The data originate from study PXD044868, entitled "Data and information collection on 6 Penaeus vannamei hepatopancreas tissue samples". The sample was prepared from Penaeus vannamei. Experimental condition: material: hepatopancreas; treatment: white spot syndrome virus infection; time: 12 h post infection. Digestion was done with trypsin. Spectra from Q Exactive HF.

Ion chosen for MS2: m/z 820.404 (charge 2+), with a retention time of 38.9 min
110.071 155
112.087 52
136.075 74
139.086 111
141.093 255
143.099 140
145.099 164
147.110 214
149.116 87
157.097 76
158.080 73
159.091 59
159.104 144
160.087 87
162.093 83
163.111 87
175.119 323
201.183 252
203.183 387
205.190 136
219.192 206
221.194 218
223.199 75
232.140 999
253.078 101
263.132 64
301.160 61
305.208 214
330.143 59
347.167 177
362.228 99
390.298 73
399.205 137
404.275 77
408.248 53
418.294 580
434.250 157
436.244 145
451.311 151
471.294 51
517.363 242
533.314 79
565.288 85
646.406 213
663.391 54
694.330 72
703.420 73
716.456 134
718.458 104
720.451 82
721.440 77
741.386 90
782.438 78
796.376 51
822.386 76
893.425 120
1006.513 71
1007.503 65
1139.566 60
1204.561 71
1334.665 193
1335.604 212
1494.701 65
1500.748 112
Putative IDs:
- (itraq8)-MEEQALWTDGR 99%
Mods: an iTRAQ 8-plex tag on the N-terminus | Molecular formula: C63[13C]7H110N19[15N]O23S | Bonds covered: 9 of 10 | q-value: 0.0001 | Precursor neutral mass: 1638.793 Da | Order not fixed by the main ion series: W7-T8
What each peak is:
110.071 155 ?
112.087 52 immonium R-NH3
136.075 74 ?
139.086 111 ?
141.093 255 ?
143.099 140 ?
145.099 164 ?
147.110 214 ?
149.116 87 ?
157.097 76 ?
158.080 73 ?
159.091 59 immonium W
159.104 144 ?
160.087 87 ?
162.093 83 ?
163.111 87 ?
175.119 323 y1
201.183 252 ?
203.183 387 ?
205.190 136 ?
219.192 206 ?
221.194 218 ?
223.199 75 ?
232.140 999 y2
253.078 101 ?
263.132 64 ?
301.160 61 ?
305.208 214 cleaved tag
330.143 59 y3-NH3
347.167 177 y3
362.228 99 ?
390.298 73 ?
399.205 137 ?
404.275 77 ?
408.248 53 a1
418.294 580 ?
434.250 157 ?
436.244 145 b1
451.311 151 ?
471.294 51 ?
517.363 242 ?
533.314 79 ?
565.288 85 b2
646.406 213 ?
663.391 54 ?
694.330 72 b3
703.420 73 ?
716.456 134 ?
718.458 104 ?
720.451 82 ?
721.440 77 ?
741.386 90 ?
782.438 78 ?
796.376 51 ?
822.386 76 b4
893.425 120 b5
1006.513 71 b6
1007.503 65 ?
1139.566 60 ?
1204.561 71 y10
1334.665 193 ?
1335.604 212 ?
1494.701 65 ?
1500.748 112 ?